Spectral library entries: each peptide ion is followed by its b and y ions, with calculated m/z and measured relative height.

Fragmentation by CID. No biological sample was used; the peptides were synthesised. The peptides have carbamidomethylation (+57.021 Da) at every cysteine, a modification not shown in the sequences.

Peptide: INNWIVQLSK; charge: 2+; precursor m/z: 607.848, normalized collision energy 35
228.134	28	b2
234.145	15	y2
342.177	16	b3
344.224	1	y6++
347.229	21	y3
475.287	54	y4
494.285	13	y8++
528.257	38	b4
551.306	26	y9++
574.356	82	y5
641.341	21	b5
687.440	100	y6
740.409	16	b6
868.468	10	b7
873.519	41	y7
981.552	11	b8
987.562	67	y8
1068.584	9	b9
1101.605	10	y9

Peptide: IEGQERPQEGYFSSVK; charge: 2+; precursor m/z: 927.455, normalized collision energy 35
333.213	4	y3
420.245	9	y4
458.724	2	y8++
522.753	1	y9++
557.257	3	b5
562.770	3	b10++
567.314	10	y5
571.280	2	y10++
644.302	10	b11++
649.330	11	y11++
713.358	56	b6
717.836	13	b12++
730.377	5	y6
761.352	6	b13++
777.881	5	y13++
787.398	30	y7
804.868	6	b14++
806.392	100	y14++
810.410	2	b7
854.402	5	b15++
870.913	10	y15++
916.441	3	y8
938.469	5	b8
1067.512	26	b9
1124.533	7	b10
1141.552	24	y10
1287.596	20	b11
1297.654	10	y11
1426.696	2	y12
1434.665	17	b12
1521.697	9	b13
1608.729	8	b14
1611.776	2	y14
1707.797	12	b15

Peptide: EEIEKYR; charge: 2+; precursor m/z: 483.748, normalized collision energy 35
175.119	15	y1
259.092	24	b2
298.164	4	y4++
315.161	1	b5++
338.182	46	y2
354.706	65	y5++
372.177	5	b3
396.692	3	b6++
419.227	38	y6++
466.277	100	y3
501.219	6	b4
595.320	63	y4
629.314	3	b5
708.404	56	y5
792.377	8	b6
837.446	3	y6

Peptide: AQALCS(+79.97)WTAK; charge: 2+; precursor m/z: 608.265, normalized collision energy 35
200.103	35	b2
218.150	9	y2
271.140	41	b3
319.198	19	y3
384.224	30	b4
473.199	3	y7++
505.277	16	y4
508.717	14	y8++
544.255	26	b5
572.746	13	y9++
672.275	34	y5
711.253	2	b6
832.306	56	y6
897.332	3	b7
945.390	42	y7
998.380	4	b8
1016.427	100	y8
1069.417	7	b9

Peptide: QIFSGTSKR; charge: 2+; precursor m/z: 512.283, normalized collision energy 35
175.119	20	y1
391.711	40	y7++
548.315	20	y5
635.347	40	y6
782.416	100	y7

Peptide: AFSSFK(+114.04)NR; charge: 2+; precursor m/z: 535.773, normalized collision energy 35
175.119	5	y1
219.113	21	b2
289.162	15	y2
306.145	12	b3
339.688	10	y4++
383.204	3	y5++
393.177	3	b4
426.720	100	y6++
500.254	16	y7++
531.300	18	y3
678.368	26	y4
765.400	33	y5
782.383	12	b6
852.432	69	y6
896.426	4	b7

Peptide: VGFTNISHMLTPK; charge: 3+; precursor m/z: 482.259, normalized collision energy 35
157.097	6	b2
173.110	1	y3++
244.166	3	y2
304.166	3	b3
345.213	3	y3
363.702	2	y6++
405.213	2	b4
407.218	5	y7++
458.297	2	y4
463.760	5	y8++
520.781	11	y9++
571.305	25	y10++
589.338	2	y5
644.840	74	y11++
673.350	100	y12++
726.397	2	y6
813.429	3	y7

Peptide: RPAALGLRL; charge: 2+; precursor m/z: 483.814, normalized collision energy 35
254.161	5	b2
283.674	2	b6++
288.203	1	y2
325.198	2	b3
340.216	3	b7++
396.235	6	b4
401.287	2	y3
405.763	10	y8++
418.267	100	b8++
458.309	4	y4
509.319	10	b5
566.341	12	b6
571.393	3	y5
642.430	6	y6
679.425	21	b7
713.467	5	y7
810.520	60	y8

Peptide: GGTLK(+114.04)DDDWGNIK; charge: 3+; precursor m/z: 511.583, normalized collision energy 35
147.113	2	y1
216.098	4	b3
260.197	5	y2
286.164	1	b5++
309.174	27	y5++
329.182	6	b4
343.677	1	b6++
366.687	17	y6++
374.240	4	y3
401.190	5	b7++
424.201	10	y7++
431.261	100	y4
458.704	12	b8++
481.714	19	y8++
551.744	11	b9++
571.320	13	b5
602.783	70	y9++
617.341	51	y5
637.276	6	b11++
659.325	29	y10++
686.347	2	b6
693.818	4	b12++
709.849	16	y11++
732.367	21	y6
738.360	1	y12++
801.374	3	b7
847.394	5	y7
916.401	2	b8
962.421	3	y8

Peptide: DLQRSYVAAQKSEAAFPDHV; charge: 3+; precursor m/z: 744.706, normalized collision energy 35
255.145	15	y2
257.143	2	b4++
343.169	1	y6++
357.177	2	b3
370.172	6	y3
382.190	2	b6++
431.725	4	b7++
443.209	2	y8++
467.225	51	y4
486.725	2	y9++
502.762	7	b9++
513.278	7	b4
550.772	11	y10++
566.791	3	b10++
600.310	10	b5
614.293	31	y5
630.838	7	b11++
650.320	6	y12++
674.354	33	b12++
685.330	41	y6
735.373	7	y14++
738.876	3	b13++
756.367	15	y7
763.373	22	b6
774.394	10	b14++
809.913	16	b15++
816.904	5	y15++
860.420	6	y16++
862.442	61	b7
883.447	38	b16++
885.410	19	y8
931.973	4	b17++
933.479	58	b8
938.471	4	y17++
972.442	64	y9
989.487	100	b18++
1002.500	3	y18++
1004.516	54	b9
1058.016	5	b19++
1059.042	12	y19++
1100.537	13	y10
1132.575	69	b10
1228.596	3	y11
1260.670	8	b11
1299.633	1	y12